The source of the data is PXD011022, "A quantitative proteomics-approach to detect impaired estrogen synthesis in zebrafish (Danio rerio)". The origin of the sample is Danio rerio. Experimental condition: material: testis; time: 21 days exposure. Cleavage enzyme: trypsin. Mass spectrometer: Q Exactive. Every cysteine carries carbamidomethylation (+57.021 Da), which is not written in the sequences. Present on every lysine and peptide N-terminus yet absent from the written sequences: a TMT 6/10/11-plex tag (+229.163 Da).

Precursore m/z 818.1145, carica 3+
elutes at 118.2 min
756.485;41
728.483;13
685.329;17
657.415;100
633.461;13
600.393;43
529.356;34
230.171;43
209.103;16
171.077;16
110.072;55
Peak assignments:
| m/z | ion |
|---|---|
| 529.356 | b3 |
| 600.393 | b4 |
| 657.415 | b5 |
| 756.485 | b6 |
| 728.483 | a6 |
| 209.103 | int AH |
| 110.072 | imm. H |
| 230.171 | intact tag |
Possible identities: {"ISVAGVTSANVEYLAHAIHAVT": "60%", "another sequence or form": "40%"}